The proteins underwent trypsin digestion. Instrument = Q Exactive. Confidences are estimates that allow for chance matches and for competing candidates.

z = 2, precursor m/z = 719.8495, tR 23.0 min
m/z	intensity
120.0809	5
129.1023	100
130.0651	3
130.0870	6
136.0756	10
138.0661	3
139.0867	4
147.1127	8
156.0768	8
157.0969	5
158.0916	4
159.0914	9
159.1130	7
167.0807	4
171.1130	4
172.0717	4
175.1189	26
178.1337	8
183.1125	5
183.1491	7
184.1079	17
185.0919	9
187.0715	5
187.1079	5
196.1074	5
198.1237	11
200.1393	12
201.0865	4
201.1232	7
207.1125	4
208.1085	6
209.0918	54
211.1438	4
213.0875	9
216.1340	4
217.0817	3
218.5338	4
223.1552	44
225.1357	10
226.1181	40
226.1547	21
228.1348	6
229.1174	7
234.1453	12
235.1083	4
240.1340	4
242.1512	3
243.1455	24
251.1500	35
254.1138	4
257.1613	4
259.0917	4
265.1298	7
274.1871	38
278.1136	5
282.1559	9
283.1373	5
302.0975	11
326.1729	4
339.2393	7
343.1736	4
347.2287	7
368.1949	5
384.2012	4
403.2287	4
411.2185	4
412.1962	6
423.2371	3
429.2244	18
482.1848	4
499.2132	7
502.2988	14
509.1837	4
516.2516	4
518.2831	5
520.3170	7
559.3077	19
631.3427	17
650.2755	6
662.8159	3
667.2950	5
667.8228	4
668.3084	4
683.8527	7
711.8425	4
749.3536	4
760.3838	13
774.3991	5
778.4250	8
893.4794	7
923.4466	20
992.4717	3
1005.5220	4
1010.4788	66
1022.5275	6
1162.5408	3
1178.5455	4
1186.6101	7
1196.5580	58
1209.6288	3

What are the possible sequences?
NKWSYEEVEVR (confidence 99%)

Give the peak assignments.
ion	m/z
y8	1010.4788
y9	1196.5580
b2-NH3	226.1181
y2	274.1871
y1	175.1189
b2	243.1455
y7	923.4466
b3	429.2244
y5	631.3427
y4	502.2988
y6	760.3838
imm Y	136.0756
b2-H2O	225.1357
imm W	159.0914
b3-NH3	412.1962
y2-NH3	257.1613
int. SYEE	509.1837
y1-NH3	158.0916
b3-H2O	411.2185
y9-H2O	1178.5455
y3	403.2287
b4	516.2516
y8-H2O	992.4717